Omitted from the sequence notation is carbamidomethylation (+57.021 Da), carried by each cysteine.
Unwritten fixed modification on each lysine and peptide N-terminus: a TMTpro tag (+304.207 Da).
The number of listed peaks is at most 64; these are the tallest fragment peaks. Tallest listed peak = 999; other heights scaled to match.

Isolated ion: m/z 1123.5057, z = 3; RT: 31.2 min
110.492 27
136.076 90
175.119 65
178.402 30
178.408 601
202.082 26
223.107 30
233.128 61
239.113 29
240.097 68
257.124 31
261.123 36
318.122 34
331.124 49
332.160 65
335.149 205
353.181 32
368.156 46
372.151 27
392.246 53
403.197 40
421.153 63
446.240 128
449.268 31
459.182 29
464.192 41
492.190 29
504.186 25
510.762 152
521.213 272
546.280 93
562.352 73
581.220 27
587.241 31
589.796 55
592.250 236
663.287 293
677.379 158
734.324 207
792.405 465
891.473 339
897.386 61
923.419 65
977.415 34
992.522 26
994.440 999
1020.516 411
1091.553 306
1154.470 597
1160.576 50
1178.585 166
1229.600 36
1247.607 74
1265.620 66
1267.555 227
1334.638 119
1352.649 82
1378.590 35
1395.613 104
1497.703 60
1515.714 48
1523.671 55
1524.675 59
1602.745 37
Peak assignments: 136.076: Imm-Y, 175.119: y1, 202.082: int. SN, 233.128: int. PY-CO, 257.124: int. QQ, 261.123: int. PY, 318.122: y2-NH3, 331.124: int. SNE, 332.160: int. PYA, 335.149: y2, 372.151: int. NEQ, 392.246: b1, 403.197: int. PYAA, 421.153: int. CPY, 449.268: b2, 459.182: int. SNEQ, 464.192: y3, 492.190: int. CPYA, 504.186: y4-NH3, 521.213: y4, 562.352: b3, 592.250: y5, 663.287: y6, 677.379: b4, 734.324: y7, 792.405: b5, 891.473: b6, 897.386: y8, 977.415: y9-NH3, 992.522: a7, 994.440: y9, 1020.516: b7, 1091.553: b8, 1154.470: y10, 1160.576: b9-H2O, 1178.585: b9, 1247.607: b10-H2O, 1265.620: b10, 1267.555: y11, 1334.638: b11-H2O, 1352.649: b11, 1378.590: y12-NH3, 1395.613: y12, 1497.703: b12-H2O, 1515.714: b12, 1523.671: y13, 1524.675: y13 iso1, 1602.745: b13
Assignment: SGLDDVEASSSYSNEQQLCPYAAAGECR
Probability correct: 0.99
Lower-ranked matches: n/a
PTMs: only the fixed ones
Elemental formula: C132[13C]7H215N37[15N]2O54S2
Calculated monoisotopic mass: 3367.4894 Da
Mass error: +1.8 ppm
Matched intensity: 82%
Protein: E3 ubiquitin-protein ligase makorin-2 (MKRN2, Q9H000)
Protein positions: 153-180
Taxon: Homo sapiens
Precursor neutral mass: 3367.495 Da

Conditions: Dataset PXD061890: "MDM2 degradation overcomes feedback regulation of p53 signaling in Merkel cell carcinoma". Taxonomy: Homo sapiens. Proteins were cut into peptides with trypsin. Instrument: Orbitrap Fusion Lumos; fragmentation: HCD.